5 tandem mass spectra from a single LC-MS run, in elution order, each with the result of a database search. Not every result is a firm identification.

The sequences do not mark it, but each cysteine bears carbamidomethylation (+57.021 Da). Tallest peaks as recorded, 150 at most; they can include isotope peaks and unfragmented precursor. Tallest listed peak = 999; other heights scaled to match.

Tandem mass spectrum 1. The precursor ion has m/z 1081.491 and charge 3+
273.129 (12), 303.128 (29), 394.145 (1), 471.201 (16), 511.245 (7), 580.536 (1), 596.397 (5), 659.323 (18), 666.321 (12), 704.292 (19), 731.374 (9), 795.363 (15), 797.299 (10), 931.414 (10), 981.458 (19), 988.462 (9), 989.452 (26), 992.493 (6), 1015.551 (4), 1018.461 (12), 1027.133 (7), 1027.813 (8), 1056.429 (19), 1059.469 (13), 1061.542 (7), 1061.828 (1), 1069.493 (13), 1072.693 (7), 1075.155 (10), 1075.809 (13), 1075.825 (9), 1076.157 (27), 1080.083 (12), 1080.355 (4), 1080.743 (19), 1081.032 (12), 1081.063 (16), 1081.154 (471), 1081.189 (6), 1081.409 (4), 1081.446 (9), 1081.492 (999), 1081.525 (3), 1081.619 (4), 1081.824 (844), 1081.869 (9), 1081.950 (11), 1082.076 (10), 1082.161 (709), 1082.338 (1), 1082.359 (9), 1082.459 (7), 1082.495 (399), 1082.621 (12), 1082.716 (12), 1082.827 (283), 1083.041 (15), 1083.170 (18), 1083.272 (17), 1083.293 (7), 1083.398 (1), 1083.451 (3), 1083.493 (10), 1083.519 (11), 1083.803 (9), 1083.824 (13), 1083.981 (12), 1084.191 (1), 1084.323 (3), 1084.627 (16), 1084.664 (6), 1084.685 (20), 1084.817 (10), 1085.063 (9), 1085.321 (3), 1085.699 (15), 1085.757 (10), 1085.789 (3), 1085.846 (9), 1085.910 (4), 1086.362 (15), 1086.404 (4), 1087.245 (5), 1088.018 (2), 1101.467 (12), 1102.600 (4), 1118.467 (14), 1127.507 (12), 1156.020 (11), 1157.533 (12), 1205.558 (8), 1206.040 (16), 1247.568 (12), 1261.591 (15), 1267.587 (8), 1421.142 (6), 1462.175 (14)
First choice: YHSQSTQVQAHPHSTAFQESASTPETWAK picked at isotope +1 (0.65); else none of these (0.35)
Marked peaks:
parent^3: 1081.154
internal SQS: 303.128
b6: 704.292
y27-H2O^2: 1462.175
b9: 1059.469
a2: 273.129
b23-NH3^2: 1247.568
b18^2: 1018.461
y20-NH3^2: 1083.519
y21^2: 1156.020
b8: 931.414
parent-H2O^3: 1075.155
y6: 731.374
b22^2: 1205.558
b11: 1267.587

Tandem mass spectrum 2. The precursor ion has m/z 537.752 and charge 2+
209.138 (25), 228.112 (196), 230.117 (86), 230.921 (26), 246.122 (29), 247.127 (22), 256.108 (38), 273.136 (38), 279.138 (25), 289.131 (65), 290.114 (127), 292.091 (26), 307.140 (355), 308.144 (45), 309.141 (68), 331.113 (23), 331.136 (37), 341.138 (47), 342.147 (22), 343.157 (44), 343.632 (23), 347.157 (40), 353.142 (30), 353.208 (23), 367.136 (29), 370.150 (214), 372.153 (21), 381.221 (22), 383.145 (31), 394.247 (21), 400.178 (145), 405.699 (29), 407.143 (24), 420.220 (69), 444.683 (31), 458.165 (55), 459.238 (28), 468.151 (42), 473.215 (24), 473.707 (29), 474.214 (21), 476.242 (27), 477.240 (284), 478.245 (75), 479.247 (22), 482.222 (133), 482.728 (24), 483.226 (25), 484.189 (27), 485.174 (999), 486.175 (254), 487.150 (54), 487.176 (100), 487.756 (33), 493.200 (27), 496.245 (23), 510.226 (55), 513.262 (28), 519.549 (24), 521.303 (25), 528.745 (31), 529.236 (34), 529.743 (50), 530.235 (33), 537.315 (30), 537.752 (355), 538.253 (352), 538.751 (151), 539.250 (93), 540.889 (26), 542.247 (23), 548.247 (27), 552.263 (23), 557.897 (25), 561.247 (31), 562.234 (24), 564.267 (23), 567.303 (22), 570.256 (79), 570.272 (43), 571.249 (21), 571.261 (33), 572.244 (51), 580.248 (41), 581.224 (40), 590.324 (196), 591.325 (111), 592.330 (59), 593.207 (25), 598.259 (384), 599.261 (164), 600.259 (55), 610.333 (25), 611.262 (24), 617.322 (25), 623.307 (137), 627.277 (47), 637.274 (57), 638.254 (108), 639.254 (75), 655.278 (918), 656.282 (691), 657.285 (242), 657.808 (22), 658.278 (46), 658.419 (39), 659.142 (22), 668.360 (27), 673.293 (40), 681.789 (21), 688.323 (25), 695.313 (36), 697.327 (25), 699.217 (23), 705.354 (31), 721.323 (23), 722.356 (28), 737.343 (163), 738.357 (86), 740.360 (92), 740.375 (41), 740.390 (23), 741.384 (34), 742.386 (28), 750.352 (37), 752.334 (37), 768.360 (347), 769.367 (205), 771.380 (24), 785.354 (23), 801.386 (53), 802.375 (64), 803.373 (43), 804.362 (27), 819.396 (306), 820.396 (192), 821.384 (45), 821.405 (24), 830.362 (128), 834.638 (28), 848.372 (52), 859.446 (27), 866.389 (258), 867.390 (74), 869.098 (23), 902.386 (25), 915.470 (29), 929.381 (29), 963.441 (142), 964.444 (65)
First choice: no confident match

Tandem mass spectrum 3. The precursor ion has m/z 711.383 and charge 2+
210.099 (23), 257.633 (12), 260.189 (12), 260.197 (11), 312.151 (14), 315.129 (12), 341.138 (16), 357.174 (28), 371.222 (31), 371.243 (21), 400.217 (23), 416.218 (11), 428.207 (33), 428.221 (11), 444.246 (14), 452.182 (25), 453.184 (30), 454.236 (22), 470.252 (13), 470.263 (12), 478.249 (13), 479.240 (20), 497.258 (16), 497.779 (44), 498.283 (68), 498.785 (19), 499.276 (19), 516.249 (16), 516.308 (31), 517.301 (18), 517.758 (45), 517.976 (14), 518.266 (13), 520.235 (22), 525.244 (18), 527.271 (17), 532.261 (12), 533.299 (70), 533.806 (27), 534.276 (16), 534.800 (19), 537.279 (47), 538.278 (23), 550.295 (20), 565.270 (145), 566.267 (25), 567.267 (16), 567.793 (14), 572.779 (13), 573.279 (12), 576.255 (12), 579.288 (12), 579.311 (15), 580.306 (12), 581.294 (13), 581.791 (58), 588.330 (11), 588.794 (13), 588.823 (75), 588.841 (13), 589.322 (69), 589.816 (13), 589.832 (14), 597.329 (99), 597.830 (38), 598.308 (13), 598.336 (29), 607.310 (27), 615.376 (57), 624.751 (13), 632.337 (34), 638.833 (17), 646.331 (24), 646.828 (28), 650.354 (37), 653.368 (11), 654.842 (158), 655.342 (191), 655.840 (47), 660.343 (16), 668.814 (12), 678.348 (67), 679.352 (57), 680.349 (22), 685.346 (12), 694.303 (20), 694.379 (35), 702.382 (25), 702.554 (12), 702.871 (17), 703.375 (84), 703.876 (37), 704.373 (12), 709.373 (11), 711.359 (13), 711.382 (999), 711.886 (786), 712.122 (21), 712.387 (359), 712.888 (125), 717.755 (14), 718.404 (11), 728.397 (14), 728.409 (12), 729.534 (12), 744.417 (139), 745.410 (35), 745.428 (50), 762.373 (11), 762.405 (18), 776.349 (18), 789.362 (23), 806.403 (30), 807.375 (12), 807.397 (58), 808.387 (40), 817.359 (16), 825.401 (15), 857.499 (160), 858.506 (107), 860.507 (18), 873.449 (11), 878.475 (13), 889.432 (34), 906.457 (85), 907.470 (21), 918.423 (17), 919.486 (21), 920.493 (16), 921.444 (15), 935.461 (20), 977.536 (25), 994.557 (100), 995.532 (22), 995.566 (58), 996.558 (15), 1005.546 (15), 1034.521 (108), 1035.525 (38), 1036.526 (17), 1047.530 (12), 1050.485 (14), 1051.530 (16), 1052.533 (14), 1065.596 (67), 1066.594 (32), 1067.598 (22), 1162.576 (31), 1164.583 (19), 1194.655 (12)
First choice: LN[Deamidated]QAHLEVQQLK (0.99)
Elemental formula: C62H104N18O20
Cleavages seen: 10 of 11
Marked peaks:
parent^2: 711.382
parent^2+i: 711.886
parent^2+2i: 712.387
y11^2+i: 655.342
y7: 857.499
y11^2: 654.842
b5: 565.270
y6: 744.417
parent^2+3i: 712.888
b9: 1034.521
y7+i: 858.506
y8: 994.557
y10^2: 597.329
b8: 906.457
y10-NH3^2: 588.823
y9^2: 533.299
y10-NH3^2+i: 589.322
y9: 1065.596
b6: 678.348
b7: 807.397
b10^2: 581.791
y8+i: 995.566
y5: 615.376
b6+i: 679.352
y11^2+2i: 655.840
b9^2: 517.758
y8^2: 497.779
y10^2+i: 597.830
b9+i: 1035.525
a6: 650.354
b8-NH3: 889.432
b4: 428.207
y9+i: 1066.594
b10: 1162.576
y4: 516.308
y3-NH3: 371.222
y10^2+2i: 598.336
b3: 357.174
y11-NH3^2+i: 646.828
y9^2+i: 533.806
y8-NH3: 977.536
internal N[Deamidated]QAH: 452.182
parent-H2O^2: 702.382
y11-NH3^2: 646.331
a4: 400.217
b6+2i: 680.349
y9+2i: 1067.598
y4-NH3: 499.276
parent-NH3^2: 702.871
b9+2i: 1036.526
b6-H2O: 660.343
internal LEVQ: 470.252
b10-H2O^2: 572.779
b10-H2O^2+i: 573.279
internal N[Deamidated]QA: 315.129
y10-H2O^2: 588.330
y2: 260.197

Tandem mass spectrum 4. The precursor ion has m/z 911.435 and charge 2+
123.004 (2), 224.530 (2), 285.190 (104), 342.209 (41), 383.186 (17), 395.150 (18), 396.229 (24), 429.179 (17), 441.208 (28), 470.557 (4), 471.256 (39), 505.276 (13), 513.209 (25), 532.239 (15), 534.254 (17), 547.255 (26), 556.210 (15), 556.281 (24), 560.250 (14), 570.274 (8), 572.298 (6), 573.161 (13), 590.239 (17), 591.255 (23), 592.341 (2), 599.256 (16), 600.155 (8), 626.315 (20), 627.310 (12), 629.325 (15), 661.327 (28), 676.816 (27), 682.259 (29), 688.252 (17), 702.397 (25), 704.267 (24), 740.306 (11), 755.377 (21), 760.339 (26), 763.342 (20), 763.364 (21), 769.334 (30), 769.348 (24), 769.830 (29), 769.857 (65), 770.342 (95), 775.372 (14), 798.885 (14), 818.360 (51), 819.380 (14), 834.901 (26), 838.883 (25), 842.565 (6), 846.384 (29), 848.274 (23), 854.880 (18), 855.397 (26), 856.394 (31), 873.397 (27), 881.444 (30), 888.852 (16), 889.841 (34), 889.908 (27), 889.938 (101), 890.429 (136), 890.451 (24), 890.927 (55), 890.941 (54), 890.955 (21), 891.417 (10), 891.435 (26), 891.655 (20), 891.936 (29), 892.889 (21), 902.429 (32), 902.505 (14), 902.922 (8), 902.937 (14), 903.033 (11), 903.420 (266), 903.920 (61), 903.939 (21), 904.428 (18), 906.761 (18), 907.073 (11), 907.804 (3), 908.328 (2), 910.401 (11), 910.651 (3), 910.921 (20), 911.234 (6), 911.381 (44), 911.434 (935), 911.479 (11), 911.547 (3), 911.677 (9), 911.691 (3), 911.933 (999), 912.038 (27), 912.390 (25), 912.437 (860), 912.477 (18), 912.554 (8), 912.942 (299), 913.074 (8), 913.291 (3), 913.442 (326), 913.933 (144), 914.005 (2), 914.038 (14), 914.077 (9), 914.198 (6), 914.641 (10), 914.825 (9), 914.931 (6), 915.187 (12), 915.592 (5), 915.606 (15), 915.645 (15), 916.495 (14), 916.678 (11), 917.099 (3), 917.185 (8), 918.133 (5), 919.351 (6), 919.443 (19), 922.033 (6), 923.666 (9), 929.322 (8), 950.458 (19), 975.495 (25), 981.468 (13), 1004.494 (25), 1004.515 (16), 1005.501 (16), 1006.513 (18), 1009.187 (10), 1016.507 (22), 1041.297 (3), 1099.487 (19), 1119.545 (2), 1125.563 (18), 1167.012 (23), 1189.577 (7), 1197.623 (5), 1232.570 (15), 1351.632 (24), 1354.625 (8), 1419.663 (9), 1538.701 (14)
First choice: LK[Carbamyl]GETMDLQHGSSFTK (0.85); else none of these (0.15)
Elemental formula: C77H124N22O27S
Cleavages seen: 10 of 15
Marked peaks:
parent^2: 911.434
b2: 285.190
b7: 818.360
b3: 342.209
b4: 471.256
parent-H2O^2: 902.429
y15-NH3^2: 846.384
y14-H2O^2: 760.339
y14^2: 769.348
y12: 1351.632
y7: 763.364
y6: 626.315
y9: 1004.515
y11-H2O: 1232.570
parent-H2O^2+i: 902.937
b11^2: 627.310
y8: 891.417
parent-H2O^2+i: 902.922
b5: 572.298
y10: 1119.545

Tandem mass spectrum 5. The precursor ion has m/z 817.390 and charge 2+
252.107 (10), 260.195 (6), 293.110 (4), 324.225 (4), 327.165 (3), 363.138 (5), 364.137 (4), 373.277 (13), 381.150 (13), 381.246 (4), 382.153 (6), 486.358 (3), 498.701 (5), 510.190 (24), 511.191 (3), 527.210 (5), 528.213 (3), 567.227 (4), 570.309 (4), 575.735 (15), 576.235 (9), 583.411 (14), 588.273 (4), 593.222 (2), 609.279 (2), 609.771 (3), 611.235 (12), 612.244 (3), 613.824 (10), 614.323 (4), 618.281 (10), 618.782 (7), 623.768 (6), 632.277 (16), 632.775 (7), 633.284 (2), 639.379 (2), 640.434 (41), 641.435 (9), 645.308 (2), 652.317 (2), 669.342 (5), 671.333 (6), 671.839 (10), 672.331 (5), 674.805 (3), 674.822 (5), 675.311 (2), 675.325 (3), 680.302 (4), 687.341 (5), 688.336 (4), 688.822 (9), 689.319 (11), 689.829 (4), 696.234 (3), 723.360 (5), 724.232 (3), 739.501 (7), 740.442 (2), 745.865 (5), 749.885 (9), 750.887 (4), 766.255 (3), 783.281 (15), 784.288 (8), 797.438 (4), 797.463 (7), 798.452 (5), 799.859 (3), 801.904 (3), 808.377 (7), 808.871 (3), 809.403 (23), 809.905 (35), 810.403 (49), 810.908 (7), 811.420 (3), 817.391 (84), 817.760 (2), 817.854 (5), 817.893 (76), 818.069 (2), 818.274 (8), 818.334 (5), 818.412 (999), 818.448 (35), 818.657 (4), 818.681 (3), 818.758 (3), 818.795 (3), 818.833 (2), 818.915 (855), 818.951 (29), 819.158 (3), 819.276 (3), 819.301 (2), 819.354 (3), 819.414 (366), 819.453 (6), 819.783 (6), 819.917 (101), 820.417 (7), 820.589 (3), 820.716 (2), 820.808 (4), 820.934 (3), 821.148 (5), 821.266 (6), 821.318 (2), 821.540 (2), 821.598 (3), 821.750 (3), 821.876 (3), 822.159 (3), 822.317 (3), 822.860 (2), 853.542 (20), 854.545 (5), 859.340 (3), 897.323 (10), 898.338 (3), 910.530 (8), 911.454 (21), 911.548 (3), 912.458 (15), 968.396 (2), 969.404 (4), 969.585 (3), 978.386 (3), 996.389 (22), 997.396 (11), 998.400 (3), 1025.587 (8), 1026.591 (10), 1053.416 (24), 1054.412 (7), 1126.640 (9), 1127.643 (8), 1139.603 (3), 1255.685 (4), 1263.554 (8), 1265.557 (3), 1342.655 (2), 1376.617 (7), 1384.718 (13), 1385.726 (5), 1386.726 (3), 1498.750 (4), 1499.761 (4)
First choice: YEDSNN[Deamidated]LGTTHLLR (0.60); else YEDSN[Deamidated]NLGTTHLLR (0.20); else none of these (0.20)
The peaks do not settle the modification site.
Marked peaks for the leading candidate:
parent^2: 817.391
parent^2+i: 817.893
y9+i: 1026.591
y11^2: 613.824
y12^2+i: 671.839
y9: 1025.587
y8: 910.530
parent-H2O^2: 808.377
y7: 797.463
y12^2: 671.333
b2: 293.110
y11^2+i: 614.323
y10^2: 570.309
b9-NH3: 978.386
y10: 1139.603
parent-H2O^2+i: 808.871
b6: 724.232
y5: 639.379
y6: 740.442

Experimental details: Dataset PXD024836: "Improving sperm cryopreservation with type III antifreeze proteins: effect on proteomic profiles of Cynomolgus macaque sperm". Sample conditions: organism: Macaca fascicularis; material: sperm. The protease here was trypsin. What were the spectra measured on? timsTOF Pro.